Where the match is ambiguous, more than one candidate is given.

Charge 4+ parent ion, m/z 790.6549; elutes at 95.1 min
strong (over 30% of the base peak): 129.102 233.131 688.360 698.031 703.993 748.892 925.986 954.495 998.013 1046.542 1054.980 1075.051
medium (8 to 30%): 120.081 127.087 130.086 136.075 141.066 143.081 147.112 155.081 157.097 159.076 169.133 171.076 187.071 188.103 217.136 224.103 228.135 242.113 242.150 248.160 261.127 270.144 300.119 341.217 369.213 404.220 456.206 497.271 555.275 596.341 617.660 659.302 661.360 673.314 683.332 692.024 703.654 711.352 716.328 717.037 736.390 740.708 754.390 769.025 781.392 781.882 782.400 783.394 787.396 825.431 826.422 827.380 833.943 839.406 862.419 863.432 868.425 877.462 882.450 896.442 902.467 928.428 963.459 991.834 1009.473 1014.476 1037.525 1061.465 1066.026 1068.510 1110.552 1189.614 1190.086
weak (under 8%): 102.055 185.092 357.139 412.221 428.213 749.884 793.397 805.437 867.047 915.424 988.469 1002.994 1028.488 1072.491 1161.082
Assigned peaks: 147.112 y1+ +K, 688.360 y7+, 748.892 y16++, 805.437 y17++ +L, 833.943 y18++ +G, 877.462 y19++ +S, 925.986 y20++ +P, 617.660 y20+++, 954.495 y21++ +G, 998.013 y22++ +S, 1046.542 y23++ +P, 698.031 y23+++, 1075.051 y24++ +G, 717.037 y24+++, 1110.552 y25++ +A, 740.708 y25+++, 1161.082 y26++ +T, 1189.614 y27++ +G, 793.397 y27+++, 826.422 y28+++ +V, 991.834 y34+++, 187.071 b2+ +GE, 300.119 b3+ +P[+15.9949], 357.139 b4+ +G, 456.206 b5+ +V, 555.275 b6+ +V, 683.332 b8+ +GA, 782.400 b9+ +V, 129.102 y1-H2O+, 130.086 y1-NH3+, 825.431 y18-NH3++, 1037.525 y23-H2O++, 159.076 a2+, 428.213 a5+, 127.087 GP-CO internal, 143.081 AA internal, 155.081 GP internal, 157.097 GV internal, 171.076 P[+15.9949]G internal, 185.092 PS internal, 224.103 GPS-H2O internal, 228.135 VGA internal, 242.113 GPS internal, 242.150 AGI internal, 270.144 P[+15.9949]GV internal, 369.213 P[+15.9949]GVV internal, 497.271 P[+15.9949]GVVGA internal, 102.055 immonium E
Top candidate: GEP[+15.9949]GVVGAVGTAGPSGPSGLPGERGAAGIP[+15.9949]GGKGEK
Match confidence: 75%
Also possible: anything else [25%]
Precursor neutral mass: 3158.590 Da

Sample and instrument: Organism: Homo sapiens. The sample: material: brain; extract: sarkosyl-insoluble fraction; method: label-free LC-MS/MS, Q Exactive Plus. Proteolysis was carried out with trypsin. Acquired with HCD fragmentation.